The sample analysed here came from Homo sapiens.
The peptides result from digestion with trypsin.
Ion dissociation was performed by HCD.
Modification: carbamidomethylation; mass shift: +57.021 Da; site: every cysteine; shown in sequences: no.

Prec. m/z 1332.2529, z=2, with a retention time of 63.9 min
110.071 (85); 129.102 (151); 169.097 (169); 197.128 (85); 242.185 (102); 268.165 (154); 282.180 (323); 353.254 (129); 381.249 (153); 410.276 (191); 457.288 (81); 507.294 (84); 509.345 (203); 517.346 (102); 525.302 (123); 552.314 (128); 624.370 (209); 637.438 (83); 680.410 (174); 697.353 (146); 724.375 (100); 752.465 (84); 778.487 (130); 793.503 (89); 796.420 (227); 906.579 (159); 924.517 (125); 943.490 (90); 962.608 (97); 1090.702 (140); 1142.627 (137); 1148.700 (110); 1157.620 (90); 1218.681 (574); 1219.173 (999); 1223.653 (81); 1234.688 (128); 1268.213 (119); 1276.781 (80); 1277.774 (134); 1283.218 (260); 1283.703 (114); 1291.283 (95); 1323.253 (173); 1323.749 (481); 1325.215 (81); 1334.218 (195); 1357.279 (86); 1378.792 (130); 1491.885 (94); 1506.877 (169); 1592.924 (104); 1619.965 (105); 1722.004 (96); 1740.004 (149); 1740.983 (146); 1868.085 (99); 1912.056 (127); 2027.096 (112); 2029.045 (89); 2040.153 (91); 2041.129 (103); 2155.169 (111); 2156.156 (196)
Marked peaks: 517.346 y4 | 680.410 y5 +Y | 793.503 y6 +L | 906.579 y7 +L | 1090.702 y9 +AI | 1506.877 y13 | 1619.965 y14 +L | 1868.085 y16 +FT | 2040.153 y18 +GD | 2155.169 y19 +D | 197.128 b2 +VP | 268.165 b3 +A | 381.249 b4 +L | 509.345 b5 +K | 624.370 b6 +D | 796.420 b8 +GD | 943.490 b9 +F | 1157.620 b11 +TL | 129.102 y1-H2O | 353.254 a4 | 1323.253 prec-H2O^2+ | 1323.749 prec-NH3^2+ | 282.180 internal-PAL | 410.276 internal-PALK | 525.302 internal-PALKD | 2156.156 y19 isotope
Candidate: VPALKDGDFTLTESVAILLYLTRK (probable, 85%)
Mods: none | Calculated monoisotopic mass: 2662.4946 Da | Precursor error: -1.2 ppm | Explained intensity: 42% | Precursor neutral mass: 2662.491 Da